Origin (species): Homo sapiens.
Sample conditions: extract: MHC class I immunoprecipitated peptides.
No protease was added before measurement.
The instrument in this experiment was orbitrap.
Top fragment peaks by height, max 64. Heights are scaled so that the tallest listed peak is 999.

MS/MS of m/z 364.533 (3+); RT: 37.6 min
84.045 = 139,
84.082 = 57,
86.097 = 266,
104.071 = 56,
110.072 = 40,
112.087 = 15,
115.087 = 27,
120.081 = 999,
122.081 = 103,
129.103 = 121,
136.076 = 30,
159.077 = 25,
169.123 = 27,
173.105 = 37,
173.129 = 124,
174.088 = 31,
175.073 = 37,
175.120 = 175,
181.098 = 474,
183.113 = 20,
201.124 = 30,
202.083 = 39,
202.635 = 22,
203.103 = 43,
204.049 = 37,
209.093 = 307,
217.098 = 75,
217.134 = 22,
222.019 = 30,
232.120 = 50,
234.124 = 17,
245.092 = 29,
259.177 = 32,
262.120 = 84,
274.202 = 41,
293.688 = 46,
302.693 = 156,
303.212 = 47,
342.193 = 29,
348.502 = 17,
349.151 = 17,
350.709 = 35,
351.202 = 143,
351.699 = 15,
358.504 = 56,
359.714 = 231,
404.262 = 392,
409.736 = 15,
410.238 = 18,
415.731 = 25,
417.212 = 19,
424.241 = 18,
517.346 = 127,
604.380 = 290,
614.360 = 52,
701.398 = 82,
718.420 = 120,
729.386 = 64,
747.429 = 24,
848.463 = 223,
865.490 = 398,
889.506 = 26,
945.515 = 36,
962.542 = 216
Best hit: EPFNSITKR
Confidence: confident, 99%
Elemental formula: C48H78N14O15
Theoretical neutral mass: 1090.5771 Da
Share of listed intensity explained: 75%
Backbone bonds with an ion: 8 of 8
Species: Homo sapiens
Precursor neutral mass: 1090.577 Da
Peak identities:
- 120.081: immonium F
- 865.490: y7
- 404.262: y3
- 209.093: b2-H2O
- 604.380: y5
- 86.097: immonium L/I
- 359.714: y6²⁺
- 848.463: y7-NH3
- 962.542: y8
- 175.120: y1
- 302.693: y5²⁺
- 351.202: y6-NH3²⁺
- 84.045: immonium E-H2O
- 517.346: y4
- 173.129: internal-SI-CO
- 718.420: y6
- 262.120: internal-FN
- 701.398: y6-NH3
- 84.082: immonium K-NH3
- 303.212: y2
- 293.688: y5-H2O²⁺
- 202.083: internal-NS
- 945.515: y8-NH3
- 350.709: y6-H2O²⁺
- 259.177: y4²⁺
- 174.088: internal-NS-CO
- 201.124: internal-SI
- 202.635: y3²⁺
- 183.113: internal-SI-H2O
- 424.241: y7-H2O²⁺
- 234.124: internal-FN-CO
- 349.151: internal-FNS
- 112.087: immonium R-NH3